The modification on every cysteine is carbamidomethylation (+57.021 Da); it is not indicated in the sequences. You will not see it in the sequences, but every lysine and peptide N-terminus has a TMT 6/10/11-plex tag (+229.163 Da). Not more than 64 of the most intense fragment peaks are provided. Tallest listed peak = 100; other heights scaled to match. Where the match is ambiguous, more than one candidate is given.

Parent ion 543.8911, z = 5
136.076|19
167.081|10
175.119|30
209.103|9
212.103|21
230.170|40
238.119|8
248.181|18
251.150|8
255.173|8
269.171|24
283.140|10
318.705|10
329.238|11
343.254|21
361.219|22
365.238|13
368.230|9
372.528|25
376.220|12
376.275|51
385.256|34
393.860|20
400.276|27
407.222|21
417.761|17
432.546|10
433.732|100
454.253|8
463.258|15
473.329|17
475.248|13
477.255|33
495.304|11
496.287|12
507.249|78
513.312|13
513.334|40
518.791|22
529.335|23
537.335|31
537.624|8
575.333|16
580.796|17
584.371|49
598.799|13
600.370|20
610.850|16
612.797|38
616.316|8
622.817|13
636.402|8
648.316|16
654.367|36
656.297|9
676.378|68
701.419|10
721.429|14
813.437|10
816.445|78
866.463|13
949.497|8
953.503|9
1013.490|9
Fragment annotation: 376.275 (y1 +K) | 513.334 (y2 +H) | 584.371 (y3 +A) | 721.429 (y4 +H) | 361.219 (y4(2+)) | 417.761 (y5(2+) +L) | 518.791 (y7(2+) +SD) | 575.333 (y8(2+) +L) | 610.850 (y9(2+) +A) | 654.367 (y10(2+) +S) | 329.238 (b1 +V) | 400.276 (b2 +A) | 537.335 (b3 +H) | 269.171 (b3(2+)) | 636.402 (b4 +V) | 318.705 (b4(2+)) | 376.220 (b5(2+) +D) | 866.463 (b6 +D) | 433.732 (b6(2+)) | 1013.490 (b7 +M[Oxidation]) | 507.249 (b7(2+)) | 612.797 (b9(2+) +PN) | 648.316 (b10(2+) +A) | 949.497 (b7-CH4SO) | 209.103 (internal AH) | 212.103 (internal PN) | 251.150 (internal LH) | 283.140 (internal PNA) | 230.170 (whole tag)
Candidate: VAHVDDM[Oxidation]PNALSALSDLHAHK 99%
Mods: oxidation on M7 | Elemental formula: C112[13C]8H193N31[15N]2O36S | Calculated monoisotopic mass: 2714.4216 Da | Mass error: -0.9 ppm | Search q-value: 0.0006 | Protein match: Hemoglobin subunit alpha (HBA1, P69905) | Taxon: Homo sapiens | Neutral mass: 2714.419 Da | Cleavage: one end was not made by the enzyme

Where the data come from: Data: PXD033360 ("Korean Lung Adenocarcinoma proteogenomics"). The sample originates from Homo sapiens. Sample conditions: material: lung tissue; clinical group: never-smoker lung adenocarcinoma without EGFR or ALK alteration; extract: tryptic peptides, high-pH reversed-phase fraction, global proteome; fraction: 12. The peptides come from proteins digested with trypsin. Data were collected with HCD fragmentation on Q Exactive.